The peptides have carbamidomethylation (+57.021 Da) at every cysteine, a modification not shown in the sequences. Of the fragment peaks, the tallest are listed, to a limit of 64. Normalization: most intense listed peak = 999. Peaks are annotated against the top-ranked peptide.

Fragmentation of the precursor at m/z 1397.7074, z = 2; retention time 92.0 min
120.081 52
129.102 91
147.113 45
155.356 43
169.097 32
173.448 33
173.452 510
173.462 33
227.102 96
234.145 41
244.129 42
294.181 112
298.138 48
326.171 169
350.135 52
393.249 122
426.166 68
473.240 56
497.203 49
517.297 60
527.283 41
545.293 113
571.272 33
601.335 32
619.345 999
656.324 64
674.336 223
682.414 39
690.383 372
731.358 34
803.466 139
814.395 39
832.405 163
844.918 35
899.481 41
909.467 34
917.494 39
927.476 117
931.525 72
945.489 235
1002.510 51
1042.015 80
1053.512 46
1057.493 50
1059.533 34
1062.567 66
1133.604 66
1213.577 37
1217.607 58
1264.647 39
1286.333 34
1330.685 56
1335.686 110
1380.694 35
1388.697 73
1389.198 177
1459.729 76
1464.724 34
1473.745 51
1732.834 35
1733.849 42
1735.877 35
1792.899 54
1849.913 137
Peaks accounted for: 147.113 y1 +K, 294.181 y2 +F, 393.249 y3 +V, 619.345 y5 +PE, 690.383 y6 +A, 803.466 y7 +L, 931.525 y8 +Q, 1062.567 y9 +M, 1133.604 y10 +A, 1264.647 y11 +M, 1335.686 y12 +A, 1464.724 y13 +E, 1735.877 y16 +GTL, 1792.899 y17 +G, 1849.913 y18 +G, 244.129 b2 +KD, 545.293 b5 +TSI, 674.336 b6 +E, 731.358 b7 +G, 832.405 b8 +T, 945.489 b9 +I, 1002.510 b10 +G, 1059.533 b11 +G, 1217.607 b13 +GT, 1330.685 b14 +L, 1459.729 b15 +E, 1732.834 b18 +AMA, 129.102 y1-H2O, 601.335 y5-H2O, 227.102 b2-NH3, 527.283 b5-H2O, 656.324 b6-H2O, 814.395 b8-H2O, 927.476 b9-H2O, 517.297 a5, 917.494 a9, 1388.697 p-H2O++, 1389.198 p-NH3++, 169.097 int. AP, 298.138 int. APE, 326.171 int. PEV, 473.240 int. PEVF, 120.081 F immonium, 1733.849 b18 isotope
Best hit: KDTSIEGTIGGGTLEAMAMQLAPEVFK
Estimated probability: 99%
PTMs: none; Calculated monoisotopic mass: 2793.3929 Da; Explained intensity: 78%; Backbone bonds with an ion: 21 of 26; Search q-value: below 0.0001; Protein match: Xanthine dehydrogenase accessory protein (SMUL_2094, A0AA86AMZ2); Residues: 42-68; Organism: Sulfurospirillum multivorans; Precursor neutral mass: 2793.400 Da; Residues the ladder does not order: K1-D2, T3-I5, G12-T13, P23-E24

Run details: The study's record names Sulfurospirillum multivorans and Sulfurospirillum cavolei NBRC 109482. The digesting enzyme was trypsin. The spectra come from Orbitrap Fusion, and fragmentation was by HCD.